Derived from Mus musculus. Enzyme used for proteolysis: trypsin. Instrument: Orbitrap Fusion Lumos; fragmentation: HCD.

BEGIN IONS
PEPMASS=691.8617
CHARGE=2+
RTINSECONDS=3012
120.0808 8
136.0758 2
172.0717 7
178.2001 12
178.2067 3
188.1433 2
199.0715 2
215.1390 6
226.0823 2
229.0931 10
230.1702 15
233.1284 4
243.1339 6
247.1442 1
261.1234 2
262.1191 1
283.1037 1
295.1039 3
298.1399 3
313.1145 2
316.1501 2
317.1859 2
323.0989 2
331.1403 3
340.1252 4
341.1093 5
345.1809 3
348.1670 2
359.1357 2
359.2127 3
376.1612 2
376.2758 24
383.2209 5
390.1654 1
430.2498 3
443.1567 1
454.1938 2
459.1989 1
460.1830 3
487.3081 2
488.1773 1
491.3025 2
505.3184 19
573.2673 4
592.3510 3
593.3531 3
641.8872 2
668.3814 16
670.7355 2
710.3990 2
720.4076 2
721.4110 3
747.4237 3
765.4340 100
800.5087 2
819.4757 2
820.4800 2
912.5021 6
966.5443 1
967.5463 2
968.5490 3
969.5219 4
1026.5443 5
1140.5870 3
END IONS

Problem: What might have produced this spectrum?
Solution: LENGGFPYEK[TMT6plex], 99%

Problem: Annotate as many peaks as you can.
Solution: imm F 120.0808 | imm Y 136.0758 | internal-NG 172.0717 | a2 215.1390 | internal-NGG 229.0931 | whole tag 230.1702 | internal-PY-CO 233.1284 | b2 243.1339 | internal-PY 261.1234 | internal-GGF 262.1191 | internal-NGGF 376.1612 | y1 376.2758 | internal-PYE 390.1654 | b5-NH3 454.1938 | y2-H2O 487.3081 | y2 505.3184 | y3 668.3814 | y4-H2O 747.4237 | y4 765.4340 | y5 912.5021 | y6 969.5219 | y7 1026.5443 | y8 1140.5870

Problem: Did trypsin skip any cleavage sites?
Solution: None were missed.